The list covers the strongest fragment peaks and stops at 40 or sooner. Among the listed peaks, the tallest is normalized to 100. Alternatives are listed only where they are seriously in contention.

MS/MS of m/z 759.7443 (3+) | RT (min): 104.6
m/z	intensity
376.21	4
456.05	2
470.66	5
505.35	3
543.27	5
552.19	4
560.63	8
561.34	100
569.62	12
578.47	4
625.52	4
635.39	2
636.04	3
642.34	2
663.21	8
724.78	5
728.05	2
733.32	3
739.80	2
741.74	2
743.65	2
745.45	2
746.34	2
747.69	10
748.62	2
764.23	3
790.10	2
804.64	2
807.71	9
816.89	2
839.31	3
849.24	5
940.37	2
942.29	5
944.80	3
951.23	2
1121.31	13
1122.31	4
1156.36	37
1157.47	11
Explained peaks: y_1 +K(+229.16) 376.21, y_3 +TW 663.21, y_4 +T 764.23, y_7 +PPY 1121.31, y_7^2 561.34, y_10^2 +QSE 733.32, b_2 +(+229.16)-LL 456.05, b_3 +S 543.27, b_7 940.37, b_9 +SE 1156.36, b_13^2 807.71, b_15^2 +TW 951.23, y_4-H2O 746.34, b_9-H2O^2 569.62, b_14-H2O^2 849.24, b_15-H2O^2 942.29, y_7 isotope 1122.31, b_9 isotope 1157.47
Best hit: (+229.16)-LLSPDGQSEPPYTTWK(+229.16)
Probability correct: 99%
Not ruled out: none found
Modified residues: a TMT 6/10/11-plex tag on the N-terminus and a TMT 6/10/11-plex tag on K16
Molecular formula: C99[13C]8H163N21[15N]2O31
Monoisotopic mass: 2276.2094 Da
Protein: Nocturnin (Noct, O35710)
Location: 348-363
Organism: Mus musculus

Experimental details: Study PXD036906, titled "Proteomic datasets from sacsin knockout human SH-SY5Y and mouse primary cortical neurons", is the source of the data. Biological source: Mus musculus. The study asks how loss of sacsin, the protein mutated in the inherited cerebellar ataxia ARSACS, causes cellular deficits. Sacsin knockout and wild type human SH-SY5Y cells and mouse primary cortical neurons were profiled by proteome, phosphoproteome, kinome and surfaceome analyses. The single run here is a TMT-multiplexed primary neuron proteome search result that combines both genotypes. The digest was prepared with trypsin. Fragmentation by CID. Fragment tolerance: 0.5 m/z.